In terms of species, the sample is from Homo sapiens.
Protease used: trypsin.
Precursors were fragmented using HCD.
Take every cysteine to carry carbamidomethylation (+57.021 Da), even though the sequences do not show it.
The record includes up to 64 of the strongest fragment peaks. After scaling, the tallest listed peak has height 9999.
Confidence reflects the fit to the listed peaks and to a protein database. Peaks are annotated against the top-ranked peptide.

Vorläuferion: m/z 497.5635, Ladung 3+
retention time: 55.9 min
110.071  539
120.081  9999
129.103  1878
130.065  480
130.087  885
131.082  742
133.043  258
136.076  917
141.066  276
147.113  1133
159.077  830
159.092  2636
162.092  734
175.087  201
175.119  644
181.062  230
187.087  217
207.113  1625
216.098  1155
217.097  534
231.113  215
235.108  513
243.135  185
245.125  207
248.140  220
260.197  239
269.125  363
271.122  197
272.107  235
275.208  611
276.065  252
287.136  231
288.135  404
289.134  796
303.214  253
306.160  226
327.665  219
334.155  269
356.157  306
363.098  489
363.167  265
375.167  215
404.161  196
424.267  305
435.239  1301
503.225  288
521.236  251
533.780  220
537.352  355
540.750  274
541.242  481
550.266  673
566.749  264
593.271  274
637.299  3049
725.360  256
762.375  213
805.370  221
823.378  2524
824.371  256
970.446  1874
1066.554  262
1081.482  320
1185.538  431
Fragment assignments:
- 147.113: y1
- 275.208: y2
- 435.239: y3
- 550.266: y4
- 637.299: y5
- 823.378: y6
- 970.446: y7
- 1185.538: y9
- 593.271: y9(2+)
- 235.108: b2
- 521.236: b5
- 129.103: y1-H2O
- 130.087: y1-NH3
- 805.370: y6-H2O
- 1081.482: y8-NH3
- 540.750: y8-H2O(2+)
- 541.242: y8-NH3(2+)
- 217.097: b2-H2O
- 288.135: b3-H2O
- 375.167: b4-H2O
- 503.225: b5-H2O
- 207.113: a2
- 131.082: internal SA-CO
- 141.066: internal SA-H2O
- 159.077: internal SA
- 216.098: internal SQ
- 269.125: internal ASQ-H2O
- 276.065: internal DC
- 287.136: internal ASQ
- 289.134: internal CK
- 306.160: internal FW-CO
- 334.155: internal FW
- 363.098: internal SDC
- 363.167: internal SQF
- 404.161: internal DCK
- 120.081: F immonium
- 133.043: C(cam) immonium
- 159.092: W immonium
Assignment: FSASQFWSDCKK
Confidence in the match: 99%
Chemical formula: C67H95N17O20S
Theoretical neutral mass: 1489.6660 Da
Matched intensity: 82%
Bonds covered: 9 of 11
Source protein: Long-chain fatty acid transport protein 6 (SLC27A6, Q9Y2P4)
Location: 291-302
Organism: Homo sapiens
Order taken from the database: F1-S2, S4-Q5